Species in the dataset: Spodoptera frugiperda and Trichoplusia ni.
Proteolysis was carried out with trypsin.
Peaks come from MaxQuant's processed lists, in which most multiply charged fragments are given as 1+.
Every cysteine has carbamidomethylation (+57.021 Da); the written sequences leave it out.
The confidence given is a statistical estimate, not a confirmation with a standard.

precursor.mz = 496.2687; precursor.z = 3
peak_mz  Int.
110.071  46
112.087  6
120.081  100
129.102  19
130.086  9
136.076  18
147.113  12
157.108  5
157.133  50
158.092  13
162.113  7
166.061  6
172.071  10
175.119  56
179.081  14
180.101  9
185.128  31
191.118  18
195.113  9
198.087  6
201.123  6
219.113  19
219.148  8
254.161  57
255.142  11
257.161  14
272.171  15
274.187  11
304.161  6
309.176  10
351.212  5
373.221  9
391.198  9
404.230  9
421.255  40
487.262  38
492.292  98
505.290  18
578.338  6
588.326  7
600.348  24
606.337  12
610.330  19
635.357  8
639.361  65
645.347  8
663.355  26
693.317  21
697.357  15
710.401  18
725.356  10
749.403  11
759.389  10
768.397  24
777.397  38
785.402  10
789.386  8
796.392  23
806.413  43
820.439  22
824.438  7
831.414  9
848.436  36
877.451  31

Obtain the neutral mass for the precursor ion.
By the relation M = (m/z − 1.00728) × 3, M is 1485.784 Da.

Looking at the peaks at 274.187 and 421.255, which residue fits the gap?
Observed difference: 147.068. Matching residue: phenylalanine (F). Residue mass: 147.068.

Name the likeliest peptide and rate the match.
  RPPPGTGNAFAFVR	99%

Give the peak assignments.
112.087 (R-NH3 immonium); 120.081 (F immonium); 157.108 (y1-H2O+); 158.092 (y1-NH3+); 172.071 (internal GN); 175.119 (y1+); 191.118 (internal AF-CO); 195.113 (internal PP); 219.113 (internal AF); 254.161 (b2+); 257.161 (y2-NH3+); 274.187 (y2+); 351.212 (b3+); 404.230 (y3-NH3+); 421.255 (y3+); 492.292 (y4+); 505.290 (b5+); 578.338 (a6+); 588.326 (b6-H2O+); 606.337 (b6+); 635.357 (a7+); 639.361 (y5+); 645.347 (b7-H2O+); 663.355 (b7+); 710.401 (y6+); 749.403 (a8+); 759.389 (b8-H2O+); 777.397 (b8+); 820.439 (a9+); 824.438 (y7+); 831.414 (b9-NH3+); 848.436 (b9+)

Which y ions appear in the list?
y1, y2, y3, y4, y5, y6 and y7.

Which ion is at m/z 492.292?
m/z 492.292: y4+, the last 4 residues (AFVR), charge 1+.

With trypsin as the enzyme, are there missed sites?
No.